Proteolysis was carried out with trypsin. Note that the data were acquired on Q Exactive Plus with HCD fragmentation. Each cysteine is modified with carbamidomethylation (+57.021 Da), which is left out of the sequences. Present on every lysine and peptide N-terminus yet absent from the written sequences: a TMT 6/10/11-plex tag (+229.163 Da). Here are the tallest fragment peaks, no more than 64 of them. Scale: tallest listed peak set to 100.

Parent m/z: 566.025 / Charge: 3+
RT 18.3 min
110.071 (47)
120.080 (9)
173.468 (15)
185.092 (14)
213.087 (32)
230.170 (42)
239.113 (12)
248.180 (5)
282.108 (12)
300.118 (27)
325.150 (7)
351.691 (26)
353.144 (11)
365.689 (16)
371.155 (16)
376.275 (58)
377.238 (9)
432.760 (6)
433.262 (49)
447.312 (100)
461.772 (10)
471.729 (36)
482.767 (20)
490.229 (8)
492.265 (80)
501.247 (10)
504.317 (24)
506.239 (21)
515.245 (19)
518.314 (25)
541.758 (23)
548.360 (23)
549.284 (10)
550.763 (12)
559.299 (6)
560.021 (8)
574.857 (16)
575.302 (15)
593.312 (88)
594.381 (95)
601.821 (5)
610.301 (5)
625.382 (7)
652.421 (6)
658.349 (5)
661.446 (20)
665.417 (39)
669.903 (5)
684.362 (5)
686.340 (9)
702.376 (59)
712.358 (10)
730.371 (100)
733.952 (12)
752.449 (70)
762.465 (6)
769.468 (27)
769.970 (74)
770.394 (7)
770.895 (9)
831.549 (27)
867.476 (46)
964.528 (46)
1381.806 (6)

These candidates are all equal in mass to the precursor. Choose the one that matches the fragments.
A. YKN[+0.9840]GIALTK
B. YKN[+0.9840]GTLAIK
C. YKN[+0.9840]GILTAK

Option C, YKN[+0.9840]GILTAK. b and y ion matches: 7 for A, 5 for B and 11 for C.

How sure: 0.99
What each peak is: [(230.17, "intact tag"), (376.28, "y1+"), (433.26, "b3++"), (447.31, "y2+"), (461.77, "b4++"), (518.31, "b5++"), (548.36, "y3+"), (560.02, "precursor-H2O+++"), (574.86, "b6++"), (625.38, "b7++"), (652.42, "y8++"), (661.45, "y4+"), (831.55, "y6+")]